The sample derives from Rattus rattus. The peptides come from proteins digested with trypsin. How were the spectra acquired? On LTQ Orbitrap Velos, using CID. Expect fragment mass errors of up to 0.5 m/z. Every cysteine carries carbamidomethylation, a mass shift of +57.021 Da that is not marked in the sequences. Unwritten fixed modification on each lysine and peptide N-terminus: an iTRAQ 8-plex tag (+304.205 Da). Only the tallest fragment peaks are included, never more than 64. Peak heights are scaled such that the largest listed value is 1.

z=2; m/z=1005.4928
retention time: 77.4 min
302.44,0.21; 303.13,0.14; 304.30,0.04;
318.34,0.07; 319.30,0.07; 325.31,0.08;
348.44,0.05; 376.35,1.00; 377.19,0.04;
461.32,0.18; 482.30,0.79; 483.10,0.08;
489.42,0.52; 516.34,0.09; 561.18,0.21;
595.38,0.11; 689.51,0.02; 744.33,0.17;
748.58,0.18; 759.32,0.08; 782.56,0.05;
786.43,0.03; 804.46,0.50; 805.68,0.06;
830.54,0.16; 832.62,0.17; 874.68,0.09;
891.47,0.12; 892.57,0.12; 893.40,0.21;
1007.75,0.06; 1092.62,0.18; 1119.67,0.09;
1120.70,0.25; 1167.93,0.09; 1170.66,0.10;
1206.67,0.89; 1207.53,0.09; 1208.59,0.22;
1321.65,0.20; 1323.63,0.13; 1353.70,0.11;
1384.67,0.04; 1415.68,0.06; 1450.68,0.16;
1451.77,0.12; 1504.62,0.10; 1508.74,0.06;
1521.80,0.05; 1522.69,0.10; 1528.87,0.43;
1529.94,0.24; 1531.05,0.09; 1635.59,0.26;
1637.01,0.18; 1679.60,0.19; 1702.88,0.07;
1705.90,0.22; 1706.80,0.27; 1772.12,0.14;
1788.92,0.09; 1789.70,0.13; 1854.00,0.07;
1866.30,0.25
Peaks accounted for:
319.30	y3 +SGR
482.30	y4 +Y
744.33	y6 +FD
1206.67	y10
1321.65	y11 +D
1450.68	y12 +E
1521.80	y13 +A
376.35	b1 +A
489.42	b2 +L
689.51	b4 +AE
804.46	b5 +D
1528.87	b11
1504.62	y13-17
786.43	b5-18
348.44	a1
461.32	a2
891.47	y7 or b6
1119.67	b8 or y9
377.19	b1 13C
1207.53	y10 13C
1451.77	y12 13C
1529.94	b11 13C
Best match: ALAEDSDIFFDYSGR
Confidence in the match: secure, 99%
Modified residues: only the fixed ones | Molecular formula: C83[13C]7H132N21[15N]O30 | Calculated monoisotopic mass: 2008.9685 Da | Precursor error: +1.3 ppm | Cleavages seen: 8 of 14 | Order taken from the database: S6-F9, F10-D11, S13-R15